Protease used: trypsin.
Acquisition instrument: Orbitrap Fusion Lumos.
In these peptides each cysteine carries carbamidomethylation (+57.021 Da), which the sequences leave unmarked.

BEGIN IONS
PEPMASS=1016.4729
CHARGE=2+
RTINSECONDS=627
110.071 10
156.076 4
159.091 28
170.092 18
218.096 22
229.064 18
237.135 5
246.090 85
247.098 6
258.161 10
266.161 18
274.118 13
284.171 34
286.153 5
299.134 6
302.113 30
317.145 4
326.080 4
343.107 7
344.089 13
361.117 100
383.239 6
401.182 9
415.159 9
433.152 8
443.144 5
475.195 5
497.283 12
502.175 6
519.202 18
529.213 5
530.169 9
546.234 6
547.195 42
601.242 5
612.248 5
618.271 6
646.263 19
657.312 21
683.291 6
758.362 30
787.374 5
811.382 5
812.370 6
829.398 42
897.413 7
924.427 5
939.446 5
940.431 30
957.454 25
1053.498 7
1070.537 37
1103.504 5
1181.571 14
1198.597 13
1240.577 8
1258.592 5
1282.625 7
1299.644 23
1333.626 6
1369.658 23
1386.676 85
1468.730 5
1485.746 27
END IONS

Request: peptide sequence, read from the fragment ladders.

From precursor m/z 1016.4729 and charge 2+, the neutral mass comes to 2030.931 Da.

We read the y series from the C-terminus, starting from water plus a proton (19.018):
y2 284.171: +265.153 = possibly H + K (order not shown)
y3 383.239: +99.068 = V
y4 497.283: +114.044 = N
y5 657.312: +160.029 = C(+57.02)
y6 758.362: +101.050 = T
y7 829.398: +71.036 = A
y8 957.454: +128.056 = Q
y9 1070.537: +113.083 = L/I
y10 1198.597: +128.060 = Q
y11 1299.644: +101.047 = T
y12 1386.676: +87.032 = S
y13 1485.746: +99.070 = V
Interval from the last y ion to the full peptide (MH+): 546.19 = an unassigned stretch

We read the b series from the N-terminus, starting from a proton (1.007):
b2 246.090: +245.083 = possibly M + N (order not shown)
b3 361.117: +115.027 = D
b4 547.195: +186.078 = W
b5 646.263: +99.068 = V

Together the steps give {245.083}DWVSTQLQATCNV{265.153}, with each open stretch written as its mass. Read L as L or I.

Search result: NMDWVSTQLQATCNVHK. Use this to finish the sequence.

NM accounts for the 245.083 gap (calc. 245.083).
HK accounts for the 265.153 gap (calc. 265.154).
The whole peptide comes to 2030.930 Da, against 2030.931 measured.

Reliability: secure
Matched peaks: [(110.071, "imm H"), (159.091, "imm W"), (218.096, "a2"), (229.064, "b2-NH3"), (237.135, "int. VH"), (246.090, "b2"), (258.161, "int. WV-CO"), (266.161, "y2-H2O"), (274.118, "int. DW-CO"), (284.171, "y2"), (286.153, "int. WV"), (299.134, "int. STQ-H2O"), (302.113, "int. DW"), (317.145, "int. STQ"), (343.107, "b3-H2O"), (344.089, "b3-NH3"), (361.117, "b3"), (383.239, "y3"), (401.182, "int. DWV"), (433.152, "int. MDW"), (475.195, "int. TCNV"), (497.283, "y4"), (519.202, "a4"), (530.169, "b4-NH3"), (547.195, "b4"), (618.271, "a5"), (646.263, "b5"), (657.312, "y5"), (758.362, "y6"), (811.382, "y7-H2O"), (812.370, "y7-NH3"), (829.398, "y7"), (939.446, "y8-H2O"), (940.431, "y8-NH3"), (957.454, "y8"), (1070.537, "y9"), (1181.571, "y10-NH3"), (1198.597, "y10"), (1282.625, "y11-NH3"), (1299.644, "y11"), (1369.658, "y12-NH3"), (1386.676, "y12"), (1468.730, "y13-NH3"), (1485.746, "y13")]